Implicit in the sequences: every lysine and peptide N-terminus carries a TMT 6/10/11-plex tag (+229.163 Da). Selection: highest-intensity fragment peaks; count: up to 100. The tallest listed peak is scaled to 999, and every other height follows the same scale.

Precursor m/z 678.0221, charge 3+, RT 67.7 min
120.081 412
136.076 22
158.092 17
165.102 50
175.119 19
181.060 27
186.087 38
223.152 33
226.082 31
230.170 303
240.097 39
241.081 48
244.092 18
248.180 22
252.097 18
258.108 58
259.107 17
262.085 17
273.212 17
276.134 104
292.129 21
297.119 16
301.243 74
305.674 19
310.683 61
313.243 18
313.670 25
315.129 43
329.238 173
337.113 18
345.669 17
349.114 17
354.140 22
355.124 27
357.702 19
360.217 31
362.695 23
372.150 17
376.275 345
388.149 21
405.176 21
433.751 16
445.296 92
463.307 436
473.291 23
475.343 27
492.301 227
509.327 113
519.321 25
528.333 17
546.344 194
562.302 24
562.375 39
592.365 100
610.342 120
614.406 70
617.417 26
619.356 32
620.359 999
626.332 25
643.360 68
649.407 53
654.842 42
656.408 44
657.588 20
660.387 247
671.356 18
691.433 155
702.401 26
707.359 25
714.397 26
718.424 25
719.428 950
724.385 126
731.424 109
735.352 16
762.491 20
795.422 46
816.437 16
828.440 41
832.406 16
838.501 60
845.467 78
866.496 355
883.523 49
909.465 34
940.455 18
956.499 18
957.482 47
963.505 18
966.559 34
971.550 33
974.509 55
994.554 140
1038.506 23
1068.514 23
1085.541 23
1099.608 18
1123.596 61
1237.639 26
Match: VYQVFQENANM[Oxidation]SK (very strong)
Modified residues: oxidation on M11; Molecular formula: C84[13C]8H144N20[15N]2O27S; Theoretical neutral mass: 2031.0501 Da; Share of listed intensity explained: 81%; Backbone bonds with an ion: 12 of 12; Residues the ladder does not order: none
Peak labels: 120.081 is immonium F, 136.076 is immonium Y, 158.092 is NA-CO internal, 186.087 is NA internal, 223.152 is y2-H2O++, 226.082 is EN-H2O internal, 230.170 is cleaved tag, 240.097 is QE-H2O internal, 244.092 is EN internal, 258.108 is QE internal, 262.085 is NM[Oxidation] internal, 276.134 is FQ internal, 292.129 is YQ internal, 297.119 is ENA-H2O internal, 301.243 is a1+, 305.674 is y3++, 315.129 is ENA internal, 329.238 is b1+, 349.114 is NM[Oxidation]S internal, 354.140 is QEN-H2O internal, 362.695 is y4++, 372.150 is QEN internal, 376.275 is y1+, 405.176 is FQE internal, 445.296 is y2-H2O+, 463.307 is y2+, 492.301 is b2+, 546.344 is y3-CH4SO+, 592.365 is a3+, 610.342 is y3+, 620.359 is b3+, 660.387 is y4-CH4SO+, 691.433 is a4+, 702.401 is b4-NH3+, 707.359 is y4-NH3+, 719.428 is b4+, 724.385 is y4+, 731.424 is y5-CH4SO+, 795.422 is y5+, 838.501 is a5+, 845.467 is y6-CH4SO+, 866.496 is b5+, 909.465 is y6+, 966.559 is a6+, 974.509 is y7-CH4SO+, 994.554 is b6+, 1038.506 is y7+, 1123.596 is b7+, 1237.639 is b8+

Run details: Taxon: Drosophila melanogaster. Conditions of this sample: run type: fraction series; strain: w1118; material: thorax (skeletal muscle), male; mixed conditions: age 1 week and 8 weeks; fraction: 2. Peptides were produced with trypsin as the protease. Precursors were fragmented using HCD; instrument: Orbitrap Fusion.